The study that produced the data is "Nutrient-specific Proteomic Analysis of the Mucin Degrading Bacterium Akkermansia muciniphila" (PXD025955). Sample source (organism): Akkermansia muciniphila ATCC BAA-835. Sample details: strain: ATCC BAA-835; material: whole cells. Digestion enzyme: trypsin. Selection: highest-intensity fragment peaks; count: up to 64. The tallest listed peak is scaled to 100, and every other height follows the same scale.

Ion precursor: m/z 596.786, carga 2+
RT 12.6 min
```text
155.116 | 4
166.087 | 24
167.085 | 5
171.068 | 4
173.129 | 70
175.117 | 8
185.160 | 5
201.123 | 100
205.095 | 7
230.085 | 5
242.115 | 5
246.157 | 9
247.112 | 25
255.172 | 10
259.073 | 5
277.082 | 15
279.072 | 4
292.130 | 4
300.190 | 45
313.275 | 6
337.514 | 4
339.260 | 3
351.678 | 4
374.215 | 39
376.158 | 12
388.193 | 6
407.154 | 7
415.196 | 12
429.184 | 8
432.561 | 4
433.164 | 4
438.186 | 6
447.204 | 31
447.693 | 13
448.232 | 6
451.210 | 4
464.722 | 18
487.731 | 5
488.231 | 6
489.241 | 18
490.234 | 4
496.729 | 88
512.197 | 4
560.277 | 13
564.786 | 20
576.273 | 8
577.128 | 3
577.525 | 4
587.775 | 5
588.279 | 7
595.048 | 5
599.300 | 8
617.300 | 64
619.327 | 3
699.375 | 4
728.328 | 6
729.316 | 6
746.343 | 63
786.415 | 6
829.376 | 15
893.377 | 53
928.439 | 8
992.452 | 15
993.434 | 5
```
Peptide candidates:
1. SLVM(+15.99)EGADGAAR (very strong)
Mods: oxidation on M4; Elemental formula: C47H81N15O19S; Monoisotopic mass: 1191.5554 Da; Organism: Akkermansia muciniphila
Assignments: y1 = 175.117 | y2 = 246.157 | y4 = 374.215 | y5 = 489.241 | y6 = 560.277 | y7 = 617.300 | y8 = 746.343 | y9 = 893.377 | y10 = 992.452 | y10^2 = 496.729 | b2 = 201.123 | b3 = 300.190 | b5 = 576.273 | y7-H2O = 599.300 | y8-H2O = 728.328 | y8-NH3 = 729.316 | y9-CH4SO = 829.376 | y9-H2O^2 = 438.186 | y10-H2O^2 = 487.731 | a2 = 173.129 | precursor-CH4SO^2 = 564.786 | precursor-H2O^2 = 587.775 | precursor-NH3^2 = 588.279 | int. VM(+15.99) = 247.112 | y10-H2O^2 isotope = 488.231